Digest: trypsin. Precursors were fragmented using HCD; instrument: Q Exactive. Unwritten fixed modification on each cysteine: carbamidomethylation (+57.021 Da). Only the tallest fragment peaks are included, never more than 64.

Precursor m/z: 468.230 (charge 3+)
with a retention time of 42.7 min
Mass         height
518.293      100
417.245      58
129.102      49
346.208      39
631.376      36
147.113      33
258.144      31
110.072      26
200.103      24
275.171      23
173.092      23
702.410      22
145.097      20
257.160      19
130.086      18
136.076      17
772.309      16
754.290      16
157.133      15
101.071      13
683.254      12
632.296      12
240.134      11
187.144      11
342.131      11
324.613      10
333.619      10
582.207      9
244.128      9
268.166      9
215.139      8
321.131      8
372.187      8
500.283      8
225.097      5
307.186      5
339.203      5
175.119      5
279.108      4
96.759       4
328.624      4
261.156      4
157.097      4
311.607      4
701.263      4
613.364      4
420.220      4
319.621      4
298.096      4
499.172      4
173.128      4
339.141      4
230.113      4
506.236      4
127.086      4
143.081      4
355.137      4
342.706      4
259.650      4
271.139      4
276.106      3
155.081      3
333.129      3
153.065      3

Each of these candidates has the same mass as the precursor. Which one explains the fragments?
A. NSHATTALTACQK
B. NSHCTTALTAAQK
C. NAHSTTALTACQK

Choice B (NSHCTTALTAAQK). The number of matched b and y ions is 4 for A, 12 for B and 3 for C.

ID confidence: 0.99
Peaks accounted for:
- 147.113: y1
- 275.171: y2
- 346.208: y3
- 417.245: y4
- 518.293: y5
- 259.650: y5^2
- 631.376: y6
- 702.410: y7
- 339.141: b3
- 499.172: b4
- 701.263: b6
- 772.309: b7
- 129.102: y1-H2O
- 130.086: y1-NH3
- 257.160: y2-H2O
- 258.144: y2-NH3
- 500.283: y5-H2O
- 613.364: y6-H2O
- 307.186: y6-H2O^2
- 342.706: y7-H2O^2
- 321.131: b3-H2O
- 582.207: b5-H2O
- 683.254: b6-H2O
- 342.131: b6-H2O^2
- 754.290: b7-H2O
- 143.081: internal-AA
- 145.097: internal-TA-CO
- 155.081: internal-TA-H2O
- 173.092: internal-TA
- 187.144: internal-LT-CO
- 200.103: internal-AQ
- 215.139: internal-LT
- 225.097: internal-SH
- 244.128: internal-TAA
- 271.139: internal-AAQ
- 298.096: internal-HC
- 372.187: internal-TAAQ
- 101.071: immonium Q
- 110.072: immonium H